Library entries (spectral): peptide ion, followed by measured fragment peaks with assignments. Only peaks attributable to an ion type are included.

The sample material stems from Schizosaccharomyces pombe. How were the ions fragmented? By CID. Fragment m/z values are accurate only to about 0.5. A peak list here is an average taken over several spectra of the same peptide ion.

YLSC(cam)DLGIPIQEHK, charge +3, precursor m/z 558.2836
249.10 15 a2
277.20 9 b2
376.40 15 y6 2+
541.40 2 y4
699.10 100 y12 2+
751.40 16 y6
809.30 3 b7
921.50 2 y8
How sure: firm, 99%

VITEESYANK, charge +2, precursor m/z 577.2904
185.20 9 a2
213.00 10 b2
261.20 5 y2
443.20 4 b4
462.40 10 y8-H2O 2+
471.10 12 y8 2+
495.30 7 y4
568.20 100 parent-H2O 2+
711.20 17 y6
712.30 5 y6 isotope
840.40 12 y7
941.40 100 y8
942.40 45 y8 isotope
989.40 4 b9-H2O
1007.40 5 b9
1008.50 4 b9 isotope
How sure: firm, 99%

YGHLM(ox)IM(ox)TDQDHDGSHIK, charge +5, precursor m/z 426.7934
358.10 14 b3
397.50 40 y7 2+ or y3
418.50 100 y11 3+
439.70 41 b7 2+
454.90 32 y8 2+
518.90 45 y9 2+
627.00 40 y11 2+
How sure: firm, 99%

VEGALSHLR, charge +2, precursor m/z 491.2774
175.10 7 y1
201.10 13 a2
229.10 13 b2
286.20 9 b3
288.30 10 y2
313.30 5 y5 2+
377.40 87 y7 2+
425.30 26 y3
426.30 6 y3 isotope
482.00 87 parent-H2O 2+
512.30 68 y4
513.30 14 y4 isotope
625.40 46 y5
626.50 12 y5 isotope
694.30 8 b7
753.50 100 y7
754.50 34 y7 isotope
807.50 7 b8
How sure: firm, 99%